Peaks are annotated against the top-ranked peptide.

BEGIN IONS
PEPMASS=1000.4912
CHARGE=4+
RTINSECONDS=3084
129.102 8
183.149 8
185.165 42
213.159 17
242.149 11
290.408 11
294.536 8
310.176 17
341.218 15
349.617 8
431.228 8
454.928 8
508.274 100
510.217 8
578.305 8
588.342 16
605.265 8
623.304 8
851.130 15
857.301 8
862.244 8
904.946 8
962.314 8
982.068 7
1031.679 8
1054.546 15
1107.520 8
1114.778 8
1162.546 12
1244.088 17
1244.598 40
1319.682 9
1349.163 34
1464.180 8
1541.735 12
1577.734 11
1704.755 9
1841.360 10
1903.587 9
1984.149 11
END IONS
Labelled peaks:
ion	m/z
y1-H2O	129.10
a2	185.17
b2	213.16
internal LQ	242.15
y2	310.18
b3	341.22
y4	508.27
b11++	578.31
y5	623.30
b10	1054.55
y19++	1162.55
y20++	1244.09
y20++ M+1	1244.60
y22++	1349.16
y24-H2O++	1464.18
b27-H2O++	1541.74
Plausible peptides:
1) VLQNGGDKLETM(+15.99)PLYLEDDIRPDIKDDIYDPTYK: 90%
Modifications: oxidation on M12; Chemical formula: C177H276N42O61S; Monoisotopic mass: 3997.9507 Da; Residues whose order the peaks leave open: V1-L2, N4-E10, P13-L14, L16-Y29, P31-T32, Y33-K34

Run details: Sample from Homo sapiens. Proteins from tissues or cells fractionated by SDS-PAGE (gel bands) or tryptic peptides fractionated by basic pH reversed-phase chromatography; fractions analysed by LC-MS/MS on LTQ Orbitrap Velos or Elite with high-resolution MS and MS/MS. Conditions of this sample: clinical group: histologically normal; time: fetal; material: testis; extract: basic reversed-phase peptide fractionation; method: basic reversed-phase fractionation, LTQ Orbitrap Elite; fraction: 04. The digestion used trypsin. Which fragmentation method? HCD.